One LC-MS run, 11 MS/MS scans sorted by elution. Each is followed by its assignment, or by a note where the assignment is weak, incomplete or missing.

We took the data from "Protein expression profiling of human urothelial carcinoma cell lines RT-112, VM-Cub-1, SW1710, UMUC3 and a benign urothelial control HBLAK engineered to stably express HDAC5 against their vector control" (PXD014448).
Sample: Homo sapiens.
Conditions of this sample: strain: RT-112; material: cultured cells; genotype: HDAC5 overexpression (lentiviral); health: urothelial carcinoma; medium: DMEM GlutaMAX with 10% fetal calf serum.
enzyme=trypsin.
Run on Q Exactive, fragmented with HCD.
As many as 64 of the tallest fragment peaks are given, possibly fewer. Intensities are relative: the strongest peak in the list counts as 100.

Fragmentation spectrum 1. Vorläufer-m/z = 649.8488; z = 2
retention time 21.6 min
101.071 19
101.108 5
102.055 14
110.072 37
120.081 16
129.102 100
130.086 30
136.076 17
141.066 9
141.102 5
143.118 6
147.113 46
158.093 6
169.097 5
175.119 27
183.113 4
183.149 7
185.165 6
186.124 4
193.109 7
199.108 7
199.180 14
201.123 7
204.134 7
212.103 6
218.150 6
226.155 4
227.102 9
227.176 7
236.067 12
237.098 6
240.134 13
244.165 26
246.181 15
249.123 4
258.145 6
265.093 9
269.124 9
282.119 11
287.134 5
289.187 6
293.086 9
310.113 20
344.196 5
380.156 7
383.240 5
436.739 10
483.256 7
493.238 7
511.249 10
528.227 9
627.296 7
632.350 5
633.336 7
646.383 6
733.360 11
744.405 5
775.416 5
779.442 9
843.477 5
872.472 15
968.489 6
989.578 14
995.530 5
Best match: (cam)-DHPLPEVAHVK
ID confidence: 40%
Alternative assignments: DH(cam)PLPEVAHVK (35%); none of these (25%)
The site of the modification is ambiguous.
Observed mass: 1297.683 Da
Explained peaks (first sequence):
* 101.108 = immonium K
* 102.055 = immonium E
* 110.072 = immonium H
* 129.102 = y1-H2O
* 130.086 = y1-NH3
* 147.113 = y1
* 246.181 = y2
* 282.119 = a2
* 310.113 = b2
* 383.240 = y3
* 633.336 = PEVAHV internal
* 779.442 = y7
* 989.578 = y9

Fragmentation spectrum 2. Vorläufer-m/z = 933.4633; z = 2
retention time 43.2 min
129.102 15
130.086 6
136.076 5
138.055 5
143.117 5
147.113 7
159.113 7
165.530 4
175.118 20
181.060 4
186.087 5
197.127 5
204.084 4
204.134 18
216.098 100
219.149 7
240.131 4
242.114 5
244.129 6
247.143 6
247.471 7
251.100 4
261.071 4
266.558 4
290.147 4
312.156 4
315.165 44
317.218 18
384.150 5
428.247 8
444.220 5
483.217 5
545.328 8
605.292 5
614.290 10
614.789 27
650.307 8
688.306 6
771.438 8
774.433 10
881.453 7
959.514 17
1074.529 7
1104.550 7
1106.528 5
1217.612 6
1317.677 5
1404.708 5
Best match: SQVFSTAADGQTQVEIK(cam)
ID confidence: 30%
Alternative assignments: SQVFSTAADGQTQVE(cam)IK (20%); none of these (50%)
The site of the modification is ambiguous.
Observed mass: 1864.912 Da
Explained peaks (first sequence):
* 186.087 = GQ internal
* 204.134 = y1
* 216.098 = b2
* 219.149 = VF-CO internal
* 244.129 = TAA internal
* 247.143 = VF internal
* 315.165 = b3
* 317.218 = y2
* 428.247 = y3-H2O
* 444.220 = b4-H2O
* 545.328 = y4
* 650.307 = b6
* 774.433 = y6
* 959.514 = y8
* 1074.529 = y9

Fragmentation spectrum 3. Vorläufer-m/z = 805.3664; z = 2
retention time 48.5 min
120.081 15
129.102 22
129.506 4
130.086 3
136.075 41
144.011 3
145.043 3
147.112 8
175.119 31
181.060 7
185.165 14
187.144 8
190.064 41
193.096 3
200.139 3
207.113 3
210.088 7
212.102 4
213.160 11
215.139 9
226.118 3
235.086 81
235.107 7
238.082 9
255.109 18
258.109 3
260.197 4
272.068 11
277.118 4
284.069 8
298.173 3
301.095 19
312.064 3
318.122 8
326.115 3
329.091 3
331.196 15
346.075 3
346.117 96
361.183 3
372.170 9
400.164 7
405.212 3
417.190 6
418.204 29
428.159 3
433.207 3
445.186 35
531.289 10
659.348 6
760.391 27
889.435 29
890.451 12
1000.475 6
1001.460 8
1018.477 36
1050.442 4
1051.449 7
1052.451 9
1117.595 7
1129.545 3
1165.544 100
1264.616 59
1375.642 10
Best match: (cam)-C(cam)QVFEETQIGGER
ID confidence: 70%
Alternative assignments: none of these (30%)
Observed mass: 1608.718 Da
Explained peaks:
* 120.081 = immonium F
* 175.119 = y1
* 190.064 = a1
* 277.118 = FE internal
* 318.122 = a2
* 329.091 = b2-NH3
* 346.117 = b2
* 361.183 = y3
* 417.190 = a3
* 418.204 = y4
* 428.159 = b3-NH3
* 445.186 = b3
* 531.289 = y5
* 659.348 = y6
* 760.391 = y7
* 889.435 = y8
* 1000.475 = y9-H2O
* 1001.460 = y9-NH3
* 1018.477 = y9
* 1165.544 = y10
* 1264.616 = y11
* 1375.642 = y12-NH3

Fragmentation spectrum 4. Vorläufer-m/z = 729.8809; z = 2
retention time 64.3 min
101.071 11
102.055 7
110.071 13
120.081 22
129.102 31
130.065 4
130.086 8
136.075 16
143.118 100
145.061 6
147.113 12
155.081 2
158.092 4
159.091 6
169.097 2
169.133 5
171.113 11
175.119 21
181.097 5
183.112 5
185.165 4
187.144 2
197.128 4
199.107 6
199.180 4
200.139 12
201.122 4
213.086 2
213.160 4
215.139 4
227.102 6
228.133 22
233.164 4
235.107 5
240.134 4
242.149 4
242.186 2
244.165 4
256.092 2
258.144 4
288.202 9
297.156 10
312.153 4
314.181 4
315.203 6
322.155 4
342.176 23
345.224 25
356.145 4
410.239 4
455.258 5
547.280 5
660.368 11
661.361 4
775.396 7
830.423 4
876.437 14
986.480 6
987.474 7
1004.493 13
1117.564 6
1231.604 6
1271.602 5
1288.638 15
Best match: (cam)-IGNLQTDLSDGLR
ID confidence: 85%
Alternative assignments: none of these (15%)
Modifications: carbamidomethylation on the N-terminus
Precursor mass error: -0.1 ppm
Source protein: Filamin-B (FLNB, O75369)
Location: 37-49
Observed mass: 1457.747 Da
Residues whose order the peaks leave open: S9-D10
Explained peaks:
* 101.071 = immonium Q
* 143.118 = a1
* 158.092 = y1-NH3
* 171.113 = b1
* 175.119 = y1
* 183.112 = LS-H2O internal
* 200.139 = a2
* 201.122 = LS internal
* 228.133 = b2
* 242.149 = LQ internal
* 288.202 = y2
* 314.181 = a3
* 342.176 = b3
* 345.224 = y3
* 455.258 = b4
* 547.280 = y5
* 660.368 = y6
* 775.396 = y7
* 876.437 = y8
* 986.480 = y9-H2O
* 987.474 = y9-NH3
* 1004.493 = y9
* 1117.564 = y10
* 1231.604 = y11
* 1271.602 = y12-NH3
* 1288.638 = y12

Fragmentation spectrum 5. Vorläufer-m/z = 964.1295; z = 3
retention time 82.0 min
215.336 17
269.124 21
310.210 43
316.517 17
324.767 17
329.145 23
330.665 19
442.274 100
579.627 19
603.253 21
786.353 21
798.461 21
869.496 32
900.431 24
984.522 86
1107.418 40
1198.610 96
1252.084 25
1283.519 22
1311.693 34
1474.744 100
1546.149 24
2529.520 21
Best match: GSGDPSSSSSSGNPLVYLDVDANGK(cam)PLGR
ID confidence: 40%
Alternative assignments: none of these (60%)
Observed mass: 2889.367 Da
Explained peaks:
* 269.124 = GNP internal
* 310.210 = PLV internal
* 442.274 = y4
* 798.461 = y7
* 869.496 = y8
* 984.522 = y9
* 1107.418 = b13
* 1198.610 = y11
* 1311.693 = y12
* 1474.744 = y13

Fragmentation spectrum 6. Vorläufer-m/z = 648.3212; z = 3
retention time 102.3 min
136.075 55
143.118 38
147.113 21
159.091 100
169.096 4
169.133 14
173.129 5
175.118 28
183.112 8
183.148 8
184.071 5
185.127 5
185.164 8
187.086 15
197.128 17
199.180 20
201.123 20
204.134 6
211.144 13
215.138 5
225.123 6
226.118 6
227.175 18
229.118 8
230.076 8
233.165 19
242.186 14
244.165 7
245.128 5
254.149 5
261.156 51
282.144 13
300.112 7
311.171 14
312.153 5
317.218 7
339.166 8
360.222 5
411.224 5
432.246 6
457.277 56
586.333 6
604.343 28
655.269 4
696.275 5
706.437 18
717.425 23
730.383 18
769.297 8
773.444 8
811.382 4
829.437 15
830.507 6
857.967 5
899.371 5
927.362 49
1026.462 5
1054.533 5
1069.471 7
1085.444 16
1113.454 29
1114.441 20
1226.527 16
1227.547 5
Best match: C(pyrocam)RPQEDTGWLLFPVNK
ID confidence: 75%
Alternative assignments: none of these (25%)
Observed mass: 1941.942 Da
Explained peaks:
* 147.113 = y1
* 159.091 = immonium W
* 169.133 = PV-CO internal
* 197.128 = PV internal
* 199.180 = LL-CO internal
* 226.118 = PQ internal
* 227.175 = LL internal
* 245.128 = FP internal
* 261.156 = y2
* 300.112 = b2
* 311.171 = PVN internal
* 360.222 = y3
* 457.277 = y4
* 604.343 = y5
* 717.425 = y6
* 769.297 = b6
* 830.507 = y7
* 899.371 = a8
* 927.362 = b8
* 1085.444 = a9
* 1113.454 = b9
* 1226.527 = b10

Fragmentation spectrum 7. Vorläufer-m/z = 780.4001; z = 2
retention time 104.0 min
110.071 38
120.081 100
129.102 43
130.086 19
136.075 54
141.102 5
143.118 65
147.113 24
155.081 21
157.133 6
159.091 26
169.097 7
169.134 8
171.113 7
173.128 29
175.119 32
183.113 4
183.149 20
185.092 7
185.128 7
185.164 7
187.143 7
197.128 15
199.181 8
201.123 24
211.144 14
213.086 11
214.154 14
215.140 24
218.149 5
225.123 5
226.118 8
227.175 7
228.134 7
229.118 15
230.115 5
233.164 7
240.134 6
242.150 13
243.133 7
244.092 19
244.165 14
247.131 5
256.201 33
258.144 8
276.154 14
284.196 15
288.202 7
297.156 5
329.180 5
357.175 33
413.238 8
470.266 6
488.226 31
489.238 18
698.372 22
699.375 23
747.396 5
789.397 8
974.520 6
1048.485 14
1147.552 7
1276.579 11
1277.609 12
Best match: (cam)-ILEVC(cam)VWDAELR
ID confidence: 70%
Alternative assignments: none of these (30%)
Observed mass: 1558.786 Da
Explained peaks:
* 143.118 = a1
* 159.091 = immonium W
* 171.113 = b1
* 175.119 = y1
* 256.201 = a2
* 284.196 = b2
* 288.202 = y2
* 413.238 = b3
* 470.266 = y4-H2O
* 1048.485 = y8
* 1147.552 = y9

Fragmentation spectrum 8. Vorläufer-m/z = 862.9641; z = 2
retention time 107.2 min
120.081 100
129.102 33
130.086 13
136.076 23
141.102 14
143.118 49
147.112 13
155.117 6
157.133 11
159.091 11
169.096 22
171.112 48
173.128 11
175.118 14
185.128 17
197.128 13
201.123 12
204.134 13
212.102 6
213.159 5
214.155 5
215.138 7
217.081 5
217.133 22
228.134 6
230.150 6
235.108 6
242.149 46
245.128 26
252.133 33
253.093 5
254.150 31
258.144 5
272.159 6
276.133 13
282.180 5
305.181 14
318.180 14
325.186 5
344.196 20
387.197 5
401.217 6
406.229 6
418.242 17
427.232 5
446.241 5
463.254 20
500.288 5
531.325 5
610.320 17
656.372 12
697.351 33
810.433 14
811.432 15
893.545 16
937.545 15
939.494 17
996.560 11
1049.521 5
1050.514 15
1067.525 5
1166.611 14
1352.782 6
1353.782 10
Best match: no confident match
Observed mass: 1723.914 Da

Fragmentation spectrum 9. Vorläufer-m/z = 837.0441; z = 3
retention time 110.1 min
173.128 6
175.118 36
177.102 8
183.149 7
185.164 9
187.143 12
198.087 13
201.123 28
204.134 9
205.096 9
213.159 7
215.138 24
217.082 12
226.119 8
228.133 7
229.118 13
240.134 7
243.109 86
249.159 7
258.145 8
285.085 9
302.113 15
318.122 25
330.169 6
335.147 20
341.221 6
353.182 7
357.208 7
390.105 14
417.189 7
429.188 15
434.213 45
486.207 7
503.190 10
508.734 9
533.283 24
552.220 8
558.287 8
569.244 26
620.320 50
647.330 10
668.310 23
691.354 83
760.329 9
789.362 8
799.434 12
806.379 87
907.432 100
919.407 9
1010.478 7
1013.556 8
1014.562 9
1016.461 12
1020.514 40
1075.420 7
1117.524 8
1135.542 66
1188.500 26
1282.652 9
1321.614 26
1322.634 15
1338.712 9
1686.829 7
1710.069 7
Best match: (cam)-GQWGTVC(cam)DNLWDLTDASVVC(cam)R
ID confidence: 70%
Alternative assignments: none of these (30%)
Observed mass: 2508.110 Da
Explained peaks:
* 173.128 = TV-CO internal
* 175.118 = y1
* 187.143 = LT-CO internal
* 201.123 = TV internal
* 215.138 = LT internal
* 217.082 = TD internal
* 228.133 = NL internal
* 229.118 = DL internal
* 240.134 = GTV-H2O internal
* 243.109 = b2
* 258.145 = GTV internal
* 302.113 = WD internal
* 318.122 = y2-NH3
* 335.147 = y2
* 390.105 = C(cam)DN internal
* 417.189 = y3-NH3
* 429.188 = b3
* 434.213 = y3
* 486.207 = b4
* 503.190 = C(cam)DNL internal
* 533.283 = y4
* 569.244 = b5-H2O
* 620.320 = y5
* 668.310 = b6-H2O
* 691.354 = y6
* 789.362 = y7-NH3
* 806.379 = y7
* 907.432 = y8
* 1020.514 = y9
* 1075.420 = b9
* 1117.524 = y10-H2O
* 1135.542 = y10
* 1188.500 = b10
* 1321.614 = y11

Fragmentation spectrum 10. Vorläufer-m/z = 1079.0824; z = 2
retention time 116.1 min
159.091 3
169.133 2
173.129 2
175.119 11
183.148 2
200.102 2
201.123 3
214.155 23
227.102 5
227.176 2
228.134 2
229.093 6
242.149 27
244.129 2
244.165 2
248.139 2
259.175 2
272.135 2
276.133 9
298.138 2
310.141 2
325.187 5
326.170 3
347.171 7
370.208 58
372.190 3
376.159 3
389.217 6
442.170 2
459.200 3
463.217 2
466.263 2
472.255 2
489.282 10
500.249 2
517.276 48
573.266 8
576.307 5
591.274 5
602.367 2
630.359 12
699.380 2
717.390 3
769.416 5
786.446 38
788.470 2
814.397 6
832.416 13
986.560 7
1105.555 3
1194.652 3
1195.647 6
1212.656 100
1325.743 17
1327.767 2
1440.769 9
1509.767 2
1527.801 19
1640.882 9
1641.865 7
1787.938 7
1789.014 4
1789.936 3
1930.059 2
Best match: (cam)-IAQFLSDIPETVPLSTVNR
ID confidence: 75%
Alternative assignments: none of these (25%)
Observed mass: 2156.150 Da
Explained peaks:
* 173.129 = LS-CO internal
* 175.119 = y1
* 200.102 = AQ internal
* 201.123 = LS internal
* 214.155 = a2
* 227.102 = PE internal
* 242.149 = b2
* 248.139 = QF-CO internal
* 272.135 = y2-NH3
* 276.133 = QF internal
* 326.170 = DIP internal
* 347.171 = AQF internal
* 370.208 = b3
* 389.217 = QFL internal
* 463.217 = FLSD internal
* 472.255 = y4-NH3
* 489.282 = y4
* 500.249 = b4-NH3
* 517.276 = b4
* 576.307 = y5
* 602.367 = a5
* 630.359 = b5
* 699.380 = b6-H2O
* 717.390 = b6
* 769.416 = y7-NH3
* 786.446 = y7
* 832.416 = b7
* 986.560 = y9
* 1194.652 = y11-H2O
* 1212.656 = y11
* 1325.743 = y12
* 1440.769 = y13
* 1527.801 = y14
* 1640.882 = y15
* 1787.938 = y16

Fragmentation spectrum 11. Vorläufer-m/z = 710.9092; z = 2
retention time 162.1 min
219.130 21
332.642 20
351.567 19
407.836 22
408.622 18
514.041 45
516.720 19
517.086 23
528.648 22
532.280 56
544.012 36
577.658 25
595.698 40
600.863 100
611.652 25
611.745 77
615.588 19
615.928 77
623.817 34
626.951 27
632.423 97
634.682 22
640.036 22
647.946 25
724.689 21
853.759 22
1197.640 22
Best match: not identified
Observed mass: 1419.804 Da